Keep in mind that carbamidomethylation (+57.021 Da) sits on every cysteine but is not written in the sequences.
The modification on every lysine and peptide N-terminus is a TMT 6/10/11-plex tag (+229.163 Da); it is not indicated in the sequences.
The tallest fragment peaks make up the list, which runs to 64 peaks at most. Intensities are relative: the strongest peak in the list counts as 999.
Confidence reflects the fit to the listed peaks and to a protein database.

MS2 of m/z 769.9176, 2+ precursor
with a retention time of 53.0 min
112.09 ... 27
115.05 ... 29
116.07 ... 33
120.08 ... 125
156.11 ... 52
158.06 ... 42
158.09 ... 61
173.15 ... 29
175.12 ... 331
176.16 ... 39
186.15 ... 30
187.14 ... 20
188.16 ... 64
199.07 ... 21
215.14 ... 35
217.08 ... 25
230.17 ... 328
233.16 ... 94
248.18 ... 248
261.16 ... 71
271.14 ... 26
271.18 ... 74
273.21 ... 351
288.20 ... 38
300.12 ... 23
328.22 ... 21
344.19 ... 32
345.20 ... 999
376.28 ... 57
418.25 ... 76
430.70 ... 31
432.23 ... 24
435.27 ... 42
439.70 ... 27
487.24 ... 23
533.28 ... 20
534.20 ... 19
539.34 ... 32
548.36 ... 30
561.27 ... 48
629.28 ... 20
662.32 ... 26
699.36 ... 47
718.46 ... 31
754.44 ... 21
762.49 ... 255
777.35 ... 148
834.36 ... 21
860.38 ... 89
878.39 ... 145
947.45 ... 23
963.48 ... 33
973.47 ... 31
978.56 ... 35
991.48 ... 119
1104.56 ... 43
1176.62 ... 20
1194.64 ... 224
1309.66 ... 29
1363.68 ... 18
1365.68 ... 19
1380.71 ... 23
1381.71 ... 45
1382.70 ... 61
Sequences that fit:
1) N(deam)SETDTIIFIR, probability 99%
Mods: deamidation on N1 | Theoretical neutral mass: 1537.8191 Da | Precursor error: +1.0 ppm | Backbone bonds with an ion: 10 of 10 | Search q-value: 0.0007 | Organism: Mus musculus | Observed mass: 1537.821 Da | Order taken from the database: none
Assigned peaks:
| m/z | ion |
|---|---|
| 175.12 | y1 |
| 288.20 | y2 |
| 435.27 | y3 |
| 548.36 | y4 |
| 762.49 | y6 |
| 978.56 | y8 |
| 1194.64 | y10 |
| 345.20 | b1 |
| 432.23 | b2 |
| 561.27 | b3 |
| 662.32 | b4 |
| 777.35 | b5 |
| 878.39 | b6 |
| 991.48 | b7 |
| 1104.56 | b8 |
| 158.09 | y1-NH3 |
| 271.18 | y2-NH3 |
| 418.25 | y3-NH3 |
| 1176.62 | y10-H2O |
| 860.38 | b6-H2O |
| 973.47 | b7-H2O |
| 533.28 | a3 |
| 963.48 | a7 |
| 187.14 | int. TI-CO |
| 199.07 | int. SE-H2O |
| 215.14 | int. TI |
| 217.08 | int. SE |
| 233.16 | int. IF-CO |
| 261.16 | int. IF |
| 328.22 | int. TII |
| 112.09 | imm. R-NH3 |
| 120.08 | imm. F |
| 230.17 | cleaved tag |

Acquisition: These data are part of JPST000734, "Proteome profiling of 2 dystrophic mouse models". Organism: Mus musculus. Recorded for this sample: strain: C57BL/6 background; material: tibialis anterior muscle; health: mixed: healthy and Duchenne muscular dystrophy models; time: 80 weeks of age; multiplexed genotypes: wild type, mdx, mdx52 (3 mice each); fraction: IEF fraction 03. Protein digestion was performed with trypsin. Mass spectrometer: Q Exactive. Fragmentation method: HCD.